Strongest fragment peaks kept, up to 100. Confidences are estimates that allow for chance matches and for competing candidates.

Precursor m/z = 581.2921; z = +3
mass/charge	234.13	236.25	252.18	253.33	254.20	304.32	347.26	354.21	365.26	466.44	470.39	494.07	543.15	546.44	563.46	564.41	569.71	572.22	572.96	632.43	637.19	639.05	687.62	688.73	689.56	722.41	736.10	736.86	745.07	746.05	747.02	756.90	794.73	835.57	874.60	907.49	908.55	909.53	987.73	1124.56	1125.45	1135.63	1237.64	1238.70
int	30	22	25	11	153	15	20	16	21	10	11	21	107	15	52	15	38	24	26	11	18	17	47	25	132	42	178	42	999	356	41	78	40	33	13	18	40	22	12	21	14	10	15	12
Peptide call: DK[Label:13C(6)15N(2)]ITDYYLDHTDVK[Label:13C(6)15N(2)]
Estimated probability: 99%
Alternative assignments: none close
PTMs: a heavy SILAC label on K2 and a heavy SILAC label on K14; Elemental formula: C65[13C]12H116N14[15N]4O27; Source protein: ATP-dependent Clp protease ATP-binding subunit ClpL (clpL, Q99R88); Precursor neutral mass: 1740.854 Da; Stretches of unproven order: T4-Y7, H10-T11, V13-K14
Peaks accounted for: 254.20 y(2), 722.41 y(6), 835.57 y(7), 689.56 y(11)++, 543.15 y(13)+++, 252.18 b(2), 365.26 b(3), 907.49 b(7), 1135.63 b(9), 687.62 b(11)++, 745.07 b(12)++, 236.25 y(2)-H2O, 572.22 y(9)-H2O++, 234.13 b(2)-H2O, 563.46 b(5)-H2O, 736.10 b(12)-H2O++, 564.41 b(5)-H2O 13C

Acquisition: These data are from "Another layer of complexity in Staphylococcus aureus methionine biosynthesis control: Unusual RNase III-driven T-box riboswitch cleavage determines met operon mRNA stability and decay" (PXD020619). In terms of species, the sample is from Staphylococcus aureus subsp. aureus str. Newman. Conditions of this sample: strain: Newman; material: cells; medium: chemically defined medium without methionine; treatment: methionine addition after methionine deprivation; dose: 10 mM methionine. Enzyme used for proteolysis: trypsin. Fragments were measured at unit resolution, so match them within 0.5 m/z.